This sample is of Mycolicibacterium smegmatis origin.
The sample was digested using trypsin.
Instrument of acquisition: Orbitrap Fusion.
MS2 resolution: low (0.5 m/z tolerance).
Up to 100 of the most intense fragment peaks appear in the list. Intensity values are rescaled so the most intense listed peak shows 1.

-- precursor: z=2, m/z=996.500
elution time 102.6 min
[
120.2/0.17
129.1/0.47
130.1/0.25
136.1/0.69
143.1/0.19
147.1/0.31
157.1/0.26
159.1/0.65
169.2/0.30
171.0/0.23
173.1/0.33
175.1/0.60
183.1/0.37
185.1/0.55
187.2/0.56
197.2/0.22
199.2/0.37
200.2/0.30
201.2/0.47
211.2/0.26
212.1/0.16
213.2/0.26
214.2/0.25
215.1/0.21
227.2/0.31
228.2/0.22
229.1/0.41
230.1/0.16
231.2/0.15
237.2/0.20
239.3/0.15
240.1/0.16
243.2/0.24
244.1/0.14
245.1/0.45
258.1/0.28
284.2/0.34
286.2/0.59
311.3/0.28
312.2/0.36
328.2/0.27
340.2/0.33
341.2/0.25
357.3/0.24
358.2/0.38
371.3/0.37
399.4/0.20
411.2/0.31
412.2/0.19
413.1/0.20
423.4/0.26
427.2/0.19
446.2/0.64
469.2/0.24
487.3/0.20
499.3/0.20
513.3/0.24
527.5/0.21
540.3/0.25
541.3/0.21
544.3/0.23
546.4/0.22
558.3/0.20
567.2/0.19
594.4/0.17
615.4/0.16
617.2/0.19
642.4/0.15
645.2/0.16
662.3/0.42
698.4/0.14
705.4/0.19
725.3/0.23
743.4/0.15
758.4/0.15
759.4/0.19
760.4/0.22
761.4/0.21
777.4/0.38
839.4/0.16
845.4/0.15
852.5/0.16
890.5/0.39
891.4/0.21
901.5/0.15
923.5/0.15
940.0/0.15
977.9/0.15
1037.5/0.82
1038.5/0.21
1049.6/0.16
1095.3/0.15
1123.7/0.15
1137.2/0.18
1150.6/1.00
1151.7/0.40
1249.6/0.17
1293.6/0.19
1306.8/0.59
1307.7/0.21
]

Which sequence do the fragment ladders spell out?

The neutral mass of the precursor (m/z 996.500, 2+) is 1990.985 Da.

We read the y series from the C-terminus, starting from water plus a proton (19.018):
y1 175.1: +156.1 = R
y? 446.2: +271.1 = maybe D + R; order not shown
y? 662.3: +216.1 = maybe D + T, or E + S; order not shown
y? 777.4: +115.1 = D
y? 890.5: +113.1 = L/I
y? 1037.5: +147.0 = F
y? 1150.6: +113.1 = L/I
y? 1249.6: +99.0 = V
y? 1306.8: +57.2 = G
Gap between the last y ion and the whole peptide (MH+): 685.2 = an unresolved gap

The b ladder begins at 1.007 (a proton) and is read from the N-terminus:
b2 245.1: +244.1 = maybe D + E, or F + P, or L/I + M, or M(+15.99) + P; order not shown
b3 358.2: +113.1 = L/I
b4 487.3: +129.1 = E
b5 558.3: +71.0 = A
b7 743.4: +185.1 = maybe A + N, or G + K/Q; order not shown

The complement of y 1306.8 lies 127.9 from b 558.3: K/Q

What the steps support is [244.1 Da]LEA(K/Q)GVLFLD[216.1 Da][271.1 Da]R; they leave the rest open. L is written for L/I.

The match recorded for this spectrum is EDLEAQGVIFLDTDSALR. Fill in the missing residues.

244.1 Da is ED, whose residues add up to 244.070.
216.1 Da is TD, whose residues add up to 216.075.
271.1 Da is SAL, whose residues add up to 271.153.
Whole peptide: calculated 1990.985 Da, measured 1990.985.

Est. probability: 99%
Peak annotations: 120.2 -> immonium F, 157.1 -> y1-18, 175.1 -> y1, 245.1 -> b2, 340.2 -> b3-18, 358.2 -> b3, 446.2 -> y4, 469.2 -> b4-18, 487.3 -> b4, 540.3 -> b5-18, 544.3 -> y5-17, 558.3 -> b5, 662.3 -> y6, 725.3 -> b7-18, 743.4 -> b7, 759.4 -> y7-18, 777.4 -> y7, 890.5 -> y8, 891.4 -> y8 M+1, 1037.5 -> y9, 1038.5 -> y9 M+1, 1150.6 -> y10, 1151.7 -> y10 M+1, 1249.6 -> y11, 1306.8 -> y12, 1307.7 -> y12 M+1